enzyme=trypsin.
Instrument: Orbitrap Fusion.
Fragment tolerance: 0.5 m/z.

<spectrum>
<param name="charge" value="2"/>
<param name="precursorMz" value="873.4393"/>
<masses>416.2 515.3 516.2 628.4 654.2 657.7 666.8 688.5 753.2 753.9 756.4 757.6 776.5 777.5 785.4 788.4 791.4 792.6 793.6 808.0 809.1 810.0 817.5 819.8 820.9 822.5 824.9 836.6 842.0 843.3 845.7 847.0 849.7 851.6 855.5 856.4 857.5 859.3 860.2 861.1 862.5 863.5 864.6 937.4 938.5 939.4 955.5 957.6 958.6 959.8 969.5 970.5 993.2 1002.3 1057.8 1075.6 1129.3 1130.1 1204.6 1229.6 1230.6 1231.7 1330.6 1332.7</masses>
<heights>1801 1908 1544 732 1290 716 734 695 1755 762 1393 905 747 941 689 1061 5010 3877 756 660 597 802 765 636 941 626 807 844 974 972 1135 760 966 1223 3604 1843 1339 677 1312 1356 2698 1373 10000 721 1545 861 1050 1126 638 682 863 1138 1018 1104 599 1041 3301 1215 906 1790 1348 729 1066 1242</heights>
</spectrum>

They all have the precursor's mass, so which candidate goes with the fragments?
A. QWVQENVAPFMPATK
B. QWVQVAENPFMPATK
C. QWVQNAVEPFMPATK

Answer: A

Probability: 99%
Annotation:
416.2  y4
654.2  b5-NH3
666.8  y12 2+
785.4  b6
791.4  y7
862.5  y8
863.5  y8 iso1
864.6  precursor-H2O 2+
937.4  b8-H2O
938.5  b8-NH3
939.4  b8-NH3 iso1
955.5  b8
1075.6  y10
1204.6  y11
1330.6  b11
1332.7  y12